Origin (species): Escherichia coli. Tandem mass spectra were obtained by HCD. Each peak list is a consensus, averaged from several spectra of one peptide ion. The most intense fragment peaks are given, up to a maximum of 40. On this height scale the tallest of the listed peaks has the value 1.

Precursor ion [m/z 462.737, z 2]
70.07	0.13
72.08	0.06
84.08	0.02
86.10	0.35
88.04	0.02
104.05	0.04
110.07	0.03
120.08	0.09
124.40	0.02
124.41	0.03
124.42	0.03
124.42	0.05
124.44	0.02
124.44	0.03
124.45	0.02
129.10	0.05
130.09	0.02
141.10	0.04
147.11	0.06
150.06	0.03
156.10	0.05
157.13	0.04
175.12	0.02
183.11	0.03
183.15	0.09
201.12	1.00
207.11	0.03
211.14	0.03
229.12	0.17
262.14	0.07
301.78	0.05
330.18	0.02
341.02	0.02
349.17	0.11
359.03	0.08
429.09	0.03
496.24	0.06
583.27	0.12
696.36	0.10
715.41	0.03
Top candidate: DILSFSDK - very strong, 99%
Molecular formula: C41H65N9O15; Monoisotopic mass: 923.4600 Da; Backbone bonds with an ion: 6 of 7; Protein: Ferric citrate uptake sigma factor regulator FecR (fecR, P23485); Residues: 245-252; Order taken from the database: D1-I2
Peak labels:
84.08  immonium K-NH3
86.10  immonium L/I
88.04  a1
120.08  immonium F
129.10  y1-H2O
130.09  y1-NH3
147.11  y1
201.12  a2
229.12  b2
262.14  y2
349.17  y3
496.24  y4
583.27  y5
696.36  y6